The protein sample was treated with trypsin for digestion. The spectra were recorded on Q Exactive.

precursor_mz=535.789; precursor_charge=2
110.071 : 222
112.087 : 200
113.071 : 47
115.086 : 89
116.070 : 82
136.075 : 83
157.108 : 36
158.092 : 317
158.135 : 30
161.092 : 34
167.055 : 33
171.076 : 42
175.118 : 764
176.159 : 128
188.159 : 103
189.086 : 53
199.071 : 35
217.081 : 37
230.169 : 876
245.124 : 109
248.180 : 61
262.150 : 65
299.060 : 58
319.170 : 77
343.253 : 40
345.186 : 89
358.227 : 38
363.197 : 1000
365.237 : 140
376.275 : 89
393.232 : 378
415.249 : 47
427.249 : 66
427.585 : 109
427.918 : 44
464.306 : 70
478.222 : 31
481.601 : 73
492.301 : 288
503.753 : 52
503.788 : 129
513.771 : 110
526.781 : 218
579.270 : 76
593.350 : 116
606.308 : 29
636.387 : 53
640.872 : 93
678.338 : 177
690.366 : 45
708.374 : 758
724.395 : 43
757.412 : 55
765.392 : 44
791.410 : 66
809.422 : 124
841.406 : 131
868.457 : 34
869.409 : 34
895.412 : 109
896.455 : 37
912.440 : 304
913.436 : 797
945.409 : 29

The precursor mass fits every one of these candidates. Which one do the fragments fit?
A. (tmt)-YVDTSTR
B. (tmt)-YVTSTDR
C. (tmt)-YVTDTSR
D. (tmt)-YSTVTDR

(tmt)-YVTDTSR, labeled C. Matches among the b and y ions: 8 for A, 8 for B, 12 for C and 4 for D.

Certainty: secure
Peak annotations: imm(R-NH3) at 112.087, imm(Y) at 136.075, y1-H2O at 157.108, y1-NH3 at 158.092, TS-CO internal at 161.092, TS-H2O internal at 171.076, y1 at 175.118, TS internal at 189.086, TD-H2O internal at 199.071, TD internal at 217.081, whole tag at 230.169, y2-NH3 at 245.124, y2 at 262.150, y3-H2O at 345.186, y3 at 363.197, a1 at 365.237, b1 at 393.232, a2 at 464.306, y4 at 478.222, b2 at 492.301, prec-H2O 2+ at 526.781, y5 at 579.270, b3 at 593.350, y6 at 678.338, b4-H2O at 690.366, b4 at 708.374, b5-H2O at 791.410, b5 at 809.422, a6 at 868.457, b6 at 896.455